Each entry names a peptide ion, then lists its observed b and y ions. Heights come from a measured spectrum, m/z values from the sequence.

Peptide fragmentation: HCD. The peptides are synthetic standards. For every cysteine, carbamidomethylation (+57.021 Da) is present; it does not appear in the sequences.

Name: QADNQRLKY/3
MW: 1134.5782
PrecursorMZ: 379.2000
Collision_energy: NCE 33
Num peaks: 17
182.0812 100 y1
200.1030 3 b2
290.1843 4 y4 2+
310.1761 27 y2
354.2136 14 y5 2+
357.1699 3 b6 2+
411.2350 20 y6 2+
413.7119 28 b7 2+
423.2602 4 y3
429.1729 4 b4
468.7485 79 y7 2+
477.7594 52 b8 2+
504.2671 9 y8 2+
579.3613 25 y4
707.4199 22 y5
821.4628 11 y6
936.4897 4 y7

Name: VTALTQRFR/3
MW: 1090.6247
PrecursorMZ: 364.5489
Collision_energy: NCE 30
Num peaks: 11
175.1190 12 y1
201.1234 5 b2
303.6772 2 y4 2+
322.1874 5 y2
354.2010 7 y5 2+
410.7430 17 y6 2+
446.2616 73 y7 2+
496.7854 100 y8 2+
606.3470 2 y4
707.3947 4 y5
820.4788 1 y6

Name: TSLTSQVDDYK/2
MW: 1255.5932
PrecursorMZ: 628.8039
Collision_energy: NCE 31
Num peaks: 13
147.1128 21 y1
189.0870 42 b2
302.1711 16 b3
310.1761 30 y2
403.2187 8 b4
425.2031 14 y3
540.2300 17 y4
639.2985 23 y5
767.3570 16 y6
854.3890 73 y7
955.4367 100 y8
1068.5208 42 y9
1155.5529 5 y10

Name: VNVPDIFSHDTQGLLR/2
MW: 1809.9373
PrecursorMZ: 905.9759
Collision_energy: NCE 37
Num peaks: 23
175.1190 16 y1
214.1186 100 b2
288.2030 4 y2
313.1870 6 b3
401.2871 2 y3
458.3085 7 y4
470.2540 8 y8 2+
513.7700 4 y9 2+
586.3671 4 y5
587.3042 5 y10 2+
643.8462 7 y11 2+
687.4148 46 y6
701.3597 4 y12 2+
749.8860 12 y13 2+
785.4192 2 b7
802.4418 25 y7
939.5007 25 y8
1009.5101 2 b9
1026.5327 42 y9
1173.6011 35 y10
1286.6852 14 y11
1401.7122 8 y12
1498.7649 35 y13

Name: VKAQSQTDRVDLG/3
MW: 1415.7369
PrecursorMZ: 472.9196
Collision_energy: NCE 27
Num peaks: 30
189.1234 9 y2
214.1368 1 b4 2+
228.1707 9 b2
257.6528 2 b5 2+
280.1635 1 y5 2+
299.2078 2 b3
321.6821 2 b6 2+
372.2060 1 b7 2+
388.2009 1 y7 2+
403.2187 1 y4
427.2664 3 b4
429.7194 1 b8 2+
495.7462 1 y9 2+
507.7700 4 b9 2+
514.2984 2 b5
557.3042 3 b10 2+
559.3198 3 y5
595.2940 1 y11 2+
614.8177 100 b11 2+
642.3569 2 b6
659.3415 7 y12 2+
671.3597 10 b12 2+
674.3468 9 y6
743.4046 1 b7
775.3945 18 y7
858.4316 1 b8
903.4531 1 y8
990.4850 1 y9
1189.5808 1 y11
1228.6281 1 b11

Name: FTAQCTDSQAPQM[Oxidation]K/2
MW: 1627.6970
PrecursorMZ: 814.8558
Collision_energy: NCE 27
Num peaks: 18
147.1128 4 y1
249.1234 17 b2
294.1482 10 y2
448.2191 10 b4
519.2595 100 y4
590.2966 24 y5
591.2499 5 y10 2+
608.2497 6 b5
655.2792 8 y11 2+
690.7977 12 y12 2+
718.3552 6 y6
805.3873 16 y7
920.4142 16 y8
1021.4619 25 y9
1110.4520 11 b10
1181.4926 32 y10
1309.5511 7 y11
1380.5883 14 y12